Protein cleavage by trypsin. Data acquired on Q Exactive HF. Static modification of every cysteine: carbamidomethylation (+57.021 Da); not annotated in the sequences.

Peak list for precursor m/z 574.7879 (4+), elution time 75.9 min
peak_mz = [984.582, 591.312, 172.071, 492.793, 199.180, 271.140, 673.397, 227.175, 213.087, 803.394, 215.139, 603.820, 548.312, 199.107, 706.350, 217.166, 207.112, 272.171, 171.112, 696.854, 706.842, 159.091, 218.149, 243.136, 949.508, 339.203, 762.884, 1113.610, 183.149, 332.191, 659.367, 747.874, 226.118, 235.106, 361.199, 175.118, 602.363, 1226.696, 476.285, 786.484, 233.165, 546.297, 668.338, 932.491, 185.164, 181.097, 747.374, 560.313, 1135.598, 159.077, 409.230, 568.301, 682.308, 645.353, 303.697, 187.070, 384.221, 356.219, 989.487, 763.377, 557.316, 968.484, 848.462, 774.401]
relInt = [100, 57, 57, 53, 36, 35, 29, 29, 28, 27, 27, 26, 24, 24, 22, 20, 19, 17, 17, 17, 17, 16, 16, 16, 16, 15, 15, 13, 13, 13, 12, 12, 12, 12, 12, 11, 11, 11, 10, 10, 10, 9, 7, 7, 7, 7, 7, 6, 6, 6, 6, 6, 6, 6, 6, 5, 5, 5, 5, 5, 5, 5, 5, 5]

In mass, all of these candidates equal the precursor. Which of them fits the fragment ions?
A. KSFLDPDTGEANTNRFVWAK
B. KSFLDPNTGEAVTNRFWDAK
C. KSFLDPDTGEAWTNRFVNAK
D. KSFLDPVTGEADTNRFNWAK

Best fit: C
How many b and y ions does each candidate match? 10 for A, 4 for B, 13 for C and 3 for D.

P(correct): 0.99
What each peak is: y2 218.149 | y3 332.191 | y7 848.462 | y8 949.508 | y9 1135.598 | y9²⁺ 568.301 | y10²⁺ 603.820 | y11²⁺ 668.338 | y12²⁺ 696.854 | y13²⁺ 747.374 | b4 476.285 | b5 591.312 | b7 803.394 | y8-NH3 932.491 | b2-NH3 199.107 | imm. W 159.091
Likely also present: GNVILLEPTIAEAVKR (3+, m/z 575.01): b2 172.071 | y1 175.118 | b3 271.140 | b4 384.221 | y5 602.363 | y6 673.397 | y7 786.484 | y9 984.582